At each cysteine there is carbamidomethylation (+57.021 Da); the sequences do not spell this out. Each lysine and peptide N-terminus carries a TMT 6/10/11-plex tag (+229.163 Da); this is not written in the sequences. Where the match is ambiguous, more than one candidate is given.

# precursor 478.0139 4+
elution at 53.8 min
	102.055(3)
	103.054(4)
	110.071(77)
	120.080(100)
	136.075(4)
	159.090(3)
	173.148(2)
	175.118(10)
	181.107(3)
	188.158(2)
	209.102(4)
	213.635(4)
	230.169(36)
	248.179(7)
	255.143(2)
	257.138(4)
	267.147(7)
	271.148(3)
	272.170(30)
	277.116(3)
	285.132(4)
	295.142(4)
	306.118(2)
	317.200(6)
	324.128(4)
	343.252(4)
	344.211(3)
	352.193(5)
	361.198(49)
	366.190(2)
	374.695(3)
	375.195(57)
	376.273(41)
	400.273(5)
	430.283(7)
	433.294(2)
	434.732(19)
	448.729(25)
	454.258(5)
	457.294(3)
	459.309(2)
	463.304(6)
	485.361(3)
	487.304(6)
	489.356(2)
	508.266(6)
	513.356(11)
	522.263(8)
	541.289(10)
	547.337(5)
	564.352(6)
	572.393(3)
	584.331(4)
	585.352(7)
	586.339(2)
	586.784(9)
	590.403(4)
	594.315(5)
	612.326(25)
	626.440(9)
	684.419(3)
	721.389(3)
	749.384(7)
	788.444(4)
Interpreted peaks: 376.273 [y1] | 590.403 [y3] | 317.200 [b1] | 454.258 [b2] | 541.289 [b3] | 271.148 [b3^2] | 612.326 [b4] | 749.384 [b5] | 375.195 [b5^2] | 448.729 [b6^2] | 522.263 [b7^2] | 586.784 [b8^2] | 459.309 [y2-18] | 572.393 [y3-18] | 594.315 [b4-18] | 366.190 [b5-18^2] | 584.331 [a4] | 721.389 [a5] | 181.107 [int. AH-28] | 209.102 [int. AH] | 257.138 [int. HF-28] | 267.147 [int. FF-28] | 277.116 [int. FE] | 285.132 [int. HF] | 295.142 [int. FF] | 102.055 [immonium E] | 110.071 [immonium H] | 120.080 [immonium F] | 230.169 [whole tag]
First choice: SHSAHFFEFLTK, confident, 99%
Modified residues: only the fixed ones
Monoisotopic mass: 1908.0300 Da
Precursor error: -1.8 ppm
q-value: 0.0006
Precursor neutral mass: 1908.026 Da
Residues whose order the peaks leave open: L10-T11

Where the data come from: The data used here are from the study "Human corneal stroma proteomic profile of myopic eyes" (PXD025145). Sample organism: Homo sapiens. Sample details: run type: fraction series; material: corneal stroma tissue (surgical lenticule); clinical group: myopia; tmt channels: low myopia (3 pools) and high myopia (3 pools); fraction: fraction 14. Cleavage enzyme: trypsin. MS2 spectra: HCD, acquired on Q Exactive.